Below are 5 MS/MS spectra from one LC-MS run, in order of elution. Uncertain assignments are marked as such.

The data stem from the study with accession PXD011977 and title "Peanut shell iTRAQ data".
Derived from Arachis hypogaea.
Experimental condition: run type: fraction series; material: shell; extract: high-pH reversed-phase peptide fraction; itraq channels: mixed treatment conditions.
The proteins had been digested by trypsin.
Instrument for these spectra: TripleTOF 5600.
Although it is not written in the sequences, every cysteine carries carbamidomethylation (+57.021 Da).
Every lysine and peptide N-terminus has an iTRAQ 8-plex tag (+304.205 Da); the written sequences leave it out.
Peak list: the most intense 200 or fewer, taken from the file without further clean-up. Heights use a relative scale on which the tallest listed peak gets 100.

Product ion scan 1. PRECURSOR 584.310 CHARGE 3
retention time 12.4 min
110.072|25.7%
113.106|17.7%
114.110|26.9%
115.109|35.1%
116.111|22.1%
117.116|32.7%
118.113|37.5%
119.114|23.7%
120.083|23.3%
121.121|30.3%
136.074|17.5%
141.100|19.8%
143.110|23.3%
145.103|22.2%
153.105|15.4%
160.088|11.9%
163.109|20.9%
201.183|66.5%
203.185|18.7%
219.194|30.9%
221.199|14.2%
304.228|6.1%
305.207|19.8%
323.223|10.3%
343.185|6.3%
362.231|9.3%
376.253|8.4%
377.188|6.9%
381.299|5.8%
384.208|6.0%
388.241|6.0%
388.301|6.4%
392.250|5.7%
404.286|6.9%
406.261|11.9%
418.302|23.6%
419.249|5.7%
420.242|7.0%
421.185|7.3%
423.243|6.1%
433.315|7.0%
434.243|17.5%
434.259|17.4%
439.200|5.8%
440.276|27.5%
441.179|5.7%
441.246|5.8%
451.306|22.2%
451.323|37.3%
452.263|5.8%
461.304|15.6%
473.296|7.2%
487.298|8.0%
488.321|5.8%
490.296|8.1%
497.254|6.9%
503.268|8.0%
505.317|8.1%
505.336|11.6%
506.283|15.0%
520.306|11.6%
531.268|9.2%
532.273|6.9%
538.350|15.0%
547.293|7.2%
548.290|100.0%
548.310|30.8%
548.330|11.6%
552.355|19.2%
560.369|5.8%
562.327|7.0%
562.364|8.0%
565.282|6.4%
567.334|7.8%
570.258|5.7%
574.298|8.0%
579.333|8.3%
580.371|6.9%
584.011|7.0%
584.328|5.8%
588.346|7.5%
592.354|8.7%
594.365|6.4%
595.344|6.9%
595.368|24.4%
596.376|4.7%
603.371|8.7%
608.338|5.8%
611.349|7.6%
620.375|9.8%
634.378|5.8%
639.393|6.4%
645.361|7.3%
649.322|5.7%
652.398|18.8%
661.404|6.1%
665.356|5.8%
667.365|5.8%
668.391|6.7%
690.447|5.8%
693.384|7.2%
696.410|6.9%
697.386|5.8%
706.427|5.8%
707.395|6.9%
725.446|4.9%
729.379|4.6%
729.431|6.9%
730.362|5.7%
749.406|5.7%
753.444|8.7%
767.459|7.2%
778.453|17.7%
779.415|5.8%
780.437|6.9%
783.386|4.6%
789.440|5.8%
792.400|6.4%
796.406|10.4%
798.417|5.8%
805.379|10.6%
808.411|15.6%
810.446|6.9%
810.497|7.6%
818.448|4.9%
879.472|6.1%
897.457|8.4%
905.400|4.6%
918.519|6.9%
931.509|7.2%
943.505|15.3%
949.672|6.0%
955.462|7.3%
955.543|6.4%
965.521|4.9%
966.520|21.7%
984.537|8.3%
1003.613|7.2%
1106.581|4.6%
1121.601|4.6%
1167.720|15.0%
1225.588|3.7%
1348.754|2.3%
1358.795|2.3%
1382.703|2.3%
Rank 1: no reliable match

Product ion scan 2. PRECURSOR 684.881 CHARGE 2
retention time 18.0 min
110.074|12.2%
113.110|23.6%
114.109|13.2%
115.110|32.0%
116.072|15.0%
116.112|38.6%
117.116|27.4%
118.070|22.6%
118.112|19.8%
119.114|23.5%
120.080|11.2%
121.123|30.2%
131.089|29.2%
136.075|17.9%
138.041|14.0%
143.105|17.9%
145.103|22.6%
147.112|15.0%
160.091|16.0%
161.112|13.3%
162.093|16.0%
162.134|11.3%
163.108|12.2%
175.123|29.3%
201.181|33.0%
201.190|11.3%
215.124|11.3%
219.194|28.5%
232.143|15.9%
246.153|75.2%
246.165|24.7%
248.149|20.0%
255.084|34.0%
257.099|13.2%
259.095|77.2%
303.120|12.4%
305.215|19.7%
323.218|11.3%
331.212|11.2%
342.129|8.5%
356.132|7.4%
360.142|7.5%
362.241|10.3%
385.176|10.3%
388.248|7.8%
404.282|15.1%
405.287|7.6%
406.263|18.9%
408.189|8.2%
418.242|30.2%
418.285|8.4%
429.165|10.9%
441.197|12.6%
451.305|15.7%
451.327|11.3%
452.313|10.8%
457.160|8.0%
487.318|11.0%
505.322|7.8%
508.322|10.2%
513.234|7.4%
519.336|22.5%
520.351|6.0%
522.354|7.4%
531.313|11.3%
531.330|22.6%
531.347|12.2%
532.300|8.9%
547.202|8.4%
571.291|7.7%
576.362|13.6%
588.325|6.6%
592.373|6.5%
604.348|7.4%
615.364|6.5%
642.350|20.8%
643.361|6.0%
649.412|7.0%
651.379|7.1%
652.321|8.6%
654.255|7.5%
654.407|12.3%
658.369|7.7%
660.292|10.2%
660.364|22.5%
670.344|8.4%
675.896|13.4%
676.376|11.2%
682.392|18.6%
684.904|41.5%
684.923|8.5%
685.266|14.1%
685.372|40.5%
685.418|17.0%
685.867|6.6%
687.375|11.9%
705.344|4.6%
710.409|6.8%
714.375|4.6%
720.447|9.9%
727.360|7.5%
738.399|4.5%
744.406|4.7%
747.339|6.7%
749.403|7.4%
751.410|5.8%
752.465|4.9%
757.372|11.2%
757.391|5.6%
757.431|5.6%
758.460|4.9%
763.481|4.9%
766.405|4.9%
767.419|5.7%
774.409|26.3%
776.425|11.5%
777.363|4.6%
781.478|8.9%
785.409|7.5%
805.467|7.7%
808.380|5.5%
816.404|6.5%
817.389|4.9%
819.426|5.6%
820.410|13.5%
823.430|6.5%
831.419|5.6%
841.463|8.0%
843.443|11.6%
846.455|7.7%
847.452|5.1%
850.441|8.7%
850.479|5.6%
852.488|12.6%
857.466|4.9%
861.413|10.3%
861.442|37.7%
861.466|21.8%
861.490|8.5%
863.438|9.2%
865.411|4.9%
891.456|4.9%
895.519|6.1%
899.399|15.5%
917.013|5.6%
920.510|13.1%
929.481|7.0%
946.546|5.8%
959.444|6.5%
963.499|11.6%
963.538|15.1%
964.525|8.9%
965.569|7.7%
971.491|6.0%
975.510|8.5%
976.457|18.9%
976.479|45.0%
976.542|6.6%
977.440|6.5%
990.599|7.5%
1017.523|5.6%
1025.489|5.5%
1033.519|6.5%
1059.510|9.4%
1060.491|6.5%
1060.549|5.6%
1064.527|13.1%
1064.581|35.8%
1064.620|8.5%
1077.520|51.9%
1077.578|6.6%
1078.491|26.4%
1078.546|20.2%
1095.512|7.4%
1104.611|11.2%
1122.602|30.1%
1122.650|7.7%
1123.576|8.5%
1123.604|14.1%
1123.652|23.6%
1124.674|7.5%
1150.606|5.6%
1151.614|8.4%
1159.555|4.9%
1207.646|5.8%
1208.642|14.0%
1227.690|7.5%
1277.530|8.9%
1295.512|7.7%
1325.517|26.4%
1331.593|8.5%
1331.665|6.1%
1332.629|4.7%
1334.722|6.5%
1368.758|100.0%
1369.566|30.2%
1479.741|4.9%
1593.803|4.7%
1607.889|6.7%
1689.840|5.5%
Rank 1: TLYVGGLDAR [tentative, 55%]
Annotation: 246.153 y2; 687.375 y7; 850.441 y8; 963.538 y9; 406.263 b1; 519.336 b2; 781.478 b4; 895.519 b6; 1123.652 b8; 571.291 y6-NH3; 670.344 y7-NH3; 990.599 b7-H2O; 654.407 a3; 675.896 precursor-H2O++; 676.376 precursor-NH3++; 136.075 imm(Y); 305.215 intact tag; 113.110 reporter ion; 114.109 reporter ion; 115.110 reporter ion; 116.112 reporter ion; 117.116 reporter ion; 118.112 reporter ion; 119.114 reporter ion; 121.123 reporter ion

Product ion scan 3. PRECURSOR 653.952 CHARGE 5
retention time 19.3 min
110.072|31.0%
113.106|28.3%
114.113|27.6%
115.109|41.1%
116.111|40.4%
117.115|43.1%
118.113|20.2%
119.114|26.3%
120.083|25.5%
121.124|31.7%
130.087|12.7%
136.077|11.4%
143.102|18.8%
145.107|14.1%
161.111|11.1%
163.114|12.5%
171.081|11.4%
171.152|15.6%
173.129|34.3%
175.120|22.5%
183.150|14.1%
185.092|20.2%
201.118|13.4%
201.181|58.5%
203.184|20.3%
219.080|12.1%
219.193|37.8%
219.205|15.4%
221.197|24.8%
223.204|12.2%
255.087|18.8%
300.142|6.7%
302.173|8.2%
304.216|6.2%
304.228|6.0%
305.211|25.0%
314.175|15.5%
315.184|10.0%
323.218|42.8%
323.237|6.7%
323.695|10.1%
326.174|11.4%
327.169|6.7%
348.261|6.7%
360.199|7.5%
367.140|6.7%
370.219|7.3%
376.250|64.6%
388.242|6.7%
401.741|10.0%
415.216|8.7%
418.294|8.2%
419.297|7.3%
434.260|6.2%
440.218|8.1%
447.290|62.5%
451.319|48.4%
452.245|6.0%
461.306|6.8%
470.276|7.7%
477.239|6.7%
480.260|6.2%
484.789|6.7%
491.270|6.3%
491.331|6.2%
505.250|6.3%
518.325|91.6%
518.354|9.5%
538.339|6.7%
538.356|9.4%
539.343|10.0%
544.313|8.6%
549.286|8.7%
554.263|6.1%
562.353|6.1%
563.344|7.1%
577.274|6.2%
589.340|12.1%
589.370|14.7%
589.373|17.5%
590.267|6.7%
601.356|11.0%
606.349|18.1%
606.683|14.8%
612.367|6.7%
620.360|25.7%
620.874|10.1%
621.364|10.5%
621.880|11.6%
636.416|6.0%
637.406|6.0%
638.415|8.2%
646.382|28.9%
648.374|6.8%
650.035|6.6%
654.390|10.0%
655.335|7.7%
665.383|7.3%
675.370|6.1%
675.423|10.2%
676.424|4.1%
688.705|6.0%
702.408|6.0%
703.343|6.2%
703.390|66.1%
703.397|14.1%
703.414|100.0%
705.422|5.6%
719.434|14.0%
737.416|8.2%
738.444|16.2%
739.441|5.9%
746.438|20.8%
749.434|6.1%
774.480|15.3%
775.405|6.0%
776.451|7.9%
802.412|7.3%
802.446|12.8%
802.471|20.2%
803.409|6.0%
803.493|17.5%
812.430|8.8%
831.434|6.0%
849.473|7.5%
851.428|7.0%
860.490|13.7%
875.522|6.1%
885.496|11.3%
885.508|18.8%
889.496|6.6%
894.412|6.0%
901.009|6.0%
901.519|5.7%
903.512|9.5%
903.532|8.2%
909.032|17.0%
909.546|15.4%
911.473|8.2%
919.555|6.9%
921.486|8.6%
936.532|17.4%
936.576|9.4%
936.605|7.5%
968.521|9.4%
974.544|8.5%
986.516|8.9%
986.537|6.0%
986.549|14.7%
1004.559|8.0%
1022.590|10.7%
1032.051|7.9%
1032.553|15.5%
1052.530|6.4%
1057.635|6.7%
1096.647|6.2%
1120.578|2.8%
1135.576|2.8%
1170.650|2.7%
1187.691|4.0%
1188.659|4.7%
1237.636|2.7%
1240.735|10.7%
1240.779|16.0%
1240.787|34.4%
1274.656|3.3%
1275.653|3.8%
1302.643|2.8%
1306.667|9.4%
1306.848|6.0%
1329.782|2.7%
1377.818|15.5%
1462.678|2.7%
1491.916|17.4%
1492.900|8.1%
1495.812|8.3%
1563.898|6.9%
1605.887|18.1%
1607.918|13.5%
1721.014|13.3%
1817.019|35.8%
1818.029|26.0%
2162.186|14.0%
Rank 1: no confident match

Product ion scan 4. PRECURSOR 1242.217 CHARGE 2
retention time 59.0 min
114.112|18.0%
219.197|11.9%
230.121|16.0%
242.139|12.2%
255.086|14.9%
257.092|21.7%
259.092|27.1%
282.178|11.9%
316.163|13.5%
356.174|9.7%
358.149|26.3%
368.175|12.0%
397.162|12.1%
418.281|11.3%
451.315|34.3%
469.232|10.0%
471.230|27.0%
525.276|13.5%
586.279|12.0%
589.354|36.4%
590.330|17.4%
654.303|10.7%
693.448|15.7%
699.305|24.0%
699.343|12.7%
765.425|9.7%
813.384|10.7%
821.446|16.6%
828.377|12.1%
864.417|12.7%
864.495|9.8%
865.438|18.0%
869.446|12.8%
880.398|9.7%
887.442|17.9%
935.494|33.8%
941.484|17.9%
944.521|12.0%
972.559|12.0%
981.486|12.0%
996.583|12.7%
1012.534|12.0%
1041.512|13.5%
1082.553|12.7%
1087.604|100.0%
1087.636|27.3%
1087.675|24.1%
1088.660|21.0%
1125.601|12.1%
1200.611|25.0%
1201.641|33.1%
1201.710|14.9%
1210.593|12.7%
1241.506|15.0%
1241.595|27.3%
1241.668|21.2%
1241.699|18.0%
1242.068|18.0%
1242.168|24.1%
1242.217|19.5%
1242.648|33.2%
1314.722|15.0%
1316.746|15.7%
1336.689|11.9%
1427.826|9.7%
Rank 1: unassigned

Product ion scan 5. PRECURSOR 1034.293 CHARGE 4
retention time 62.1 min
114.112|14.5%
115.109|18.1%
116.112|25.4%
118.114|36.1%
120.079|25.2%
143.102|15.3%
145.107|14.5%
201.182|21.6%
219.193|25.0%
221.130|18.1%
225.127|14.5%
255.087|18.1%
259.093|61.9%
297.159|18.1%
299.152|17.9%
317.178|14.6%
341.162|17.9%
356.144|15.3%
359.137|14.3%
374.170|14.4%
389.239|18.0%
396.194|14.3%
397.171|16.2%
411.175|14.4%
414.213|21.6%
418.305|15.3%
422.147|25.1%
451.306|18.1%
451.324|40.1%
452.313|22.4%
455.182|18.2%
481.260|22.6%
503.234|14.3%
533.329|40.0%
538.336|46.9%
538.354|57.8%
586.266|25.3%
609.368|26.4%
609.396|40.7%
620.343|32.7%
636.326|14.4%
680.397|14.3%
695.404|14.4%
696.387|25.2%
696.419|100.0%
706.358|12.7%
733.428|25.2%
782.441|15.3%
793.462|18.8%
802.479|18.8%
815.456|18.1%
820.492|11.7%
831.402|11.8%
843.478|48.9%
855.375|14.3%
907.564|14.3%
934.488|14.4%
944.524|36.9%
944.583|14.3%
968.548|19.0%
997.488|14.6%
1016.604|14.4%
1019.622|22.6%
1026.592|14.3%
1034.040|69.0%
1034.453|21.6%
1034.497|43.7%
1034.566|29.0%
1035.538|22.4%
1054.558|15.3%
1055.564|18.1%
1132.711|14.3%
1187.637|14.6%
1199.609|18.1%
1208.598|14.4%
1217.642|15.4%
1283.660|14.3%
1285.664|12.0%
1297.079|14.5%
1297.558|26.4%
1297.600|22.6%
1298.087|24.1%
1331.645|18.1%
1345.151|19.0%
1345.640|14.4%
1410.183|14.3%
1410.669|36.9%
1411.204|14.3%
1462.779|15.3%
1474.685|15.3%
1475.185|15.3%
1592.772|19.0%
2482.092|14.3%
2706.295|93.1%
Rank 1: not identified